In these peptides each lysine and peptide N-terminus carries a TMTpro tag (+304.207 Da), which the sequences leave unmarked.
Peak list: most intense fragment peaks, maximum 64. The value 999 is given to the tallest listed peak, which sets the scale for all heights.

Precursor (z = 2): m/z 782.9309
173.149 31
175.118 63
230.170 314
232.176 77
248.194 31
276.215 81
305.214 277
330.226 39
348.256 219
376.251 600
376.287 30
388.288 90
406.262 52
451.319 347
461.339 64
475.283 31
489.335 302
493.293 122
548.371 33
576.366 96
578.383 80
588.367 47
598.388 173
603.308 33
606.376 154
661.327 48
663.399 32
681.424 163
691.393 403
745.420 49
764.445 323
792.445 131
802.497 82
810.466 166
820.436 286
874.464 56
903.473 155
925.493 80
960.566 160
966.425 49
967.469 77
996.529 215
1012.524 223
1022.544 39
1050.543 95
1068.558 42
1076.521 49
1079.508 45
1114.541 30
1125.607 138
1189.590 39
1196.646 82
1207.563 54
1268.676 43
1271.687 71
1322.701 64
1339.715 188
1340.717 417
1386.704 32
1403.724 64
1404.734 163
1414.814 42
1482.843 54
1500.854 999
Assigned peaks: 305.21: whole tag, 348.26: a(1), 376.25: b(1), 451.32: y(1), 461.34: a(2), 489.34: b(2), 548.37: a(3), 576.37: b(3), 598.39: y(2), 663.40: a(4), 681.42: y(3)-CH4SO, 691.39: b(4), 745.42: y(3), 792.45: a(5), 810.47: y(4)-CH4SO, 820.44: b(5), 874.46: y(4), 903.47: b(6)-CH4SO, 925.49: y(5)-CH4SO, 967.47: b(6), 1012.52: y(6)-CH4SO, 1050.54: b(7)-CH4SO, 1076.52: y(6), 1114.54: b(7), 1125.61: y(7)-CH4SO
Leading candidate: AISDEM[Oxidation]FK (prob. 0.99)
PTMs: oxidation on M6
Calculated mass: 1563.8464 Da
Error: +0.6 ppm
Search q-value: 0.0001
From protein: Dystonin (Dst, Q91ZU6)
Protein positions: 1240-1247
Organism: Mus musculus
Residues whose order the peaks leave open: none

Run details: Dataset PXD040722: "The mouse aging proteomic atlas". The sample under study is from Mus musculus. The sample: strain: C57BL/6J; genotype: wild type; mixed in run: ages 6, 15, 24 and 30 months. Proteolysis: trypsin. Measurements were performed with Orbitrap Fusion Lumos as the instrument.